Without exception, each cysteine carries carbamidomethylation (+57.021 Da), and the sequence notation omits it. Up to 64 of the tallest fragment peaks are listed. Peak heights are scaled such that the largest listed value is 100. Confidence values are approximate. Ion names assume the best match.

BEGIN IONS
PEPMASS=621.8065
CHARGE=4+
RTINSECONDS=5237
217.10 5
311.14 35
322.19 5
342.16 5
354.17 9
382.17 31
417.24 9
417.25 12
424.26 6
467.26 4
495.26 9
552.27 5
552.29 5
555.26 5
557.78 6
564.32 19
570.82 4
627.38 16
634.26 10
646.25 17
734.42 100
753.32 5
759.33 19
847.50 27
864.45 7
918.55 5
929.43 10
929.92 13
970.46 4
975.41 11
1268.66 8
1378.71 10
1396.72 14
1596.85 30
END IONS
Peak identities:
m/z 417.25: y3
m/z 627.38: y5
m/z 1268.66: y10
m/z 1396.72: y11
m/z 1596.85: y13
m/z 646.25: b5
m/z 759.33: b6
m/z 975.41: b8
m/z 929.43: b15^2
m/z 1378.71: y11-H2O
m/z 929.92: b15^2 iso1
Leading candidate: SYHEELESIQEHIFDPLLER
Confidence: 0.90
Elemental formula: C111H166N28O37
Theoretical neutral mass: 2483.1969 Da
Error: +0.0 ppm
Bond coverage: 8 of 19
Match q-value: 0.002
Protein match: Uncharacterized protein (A0A6M4B9T0)
Protein positions: 398-417
Observed mass: 2483.197 Da
Order not fixed by the main ion series: S1-E5, E11-D15, P16-L17, L18-R20

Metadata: The protease here was trypsin. Spectra were acquired on timsTOF HT.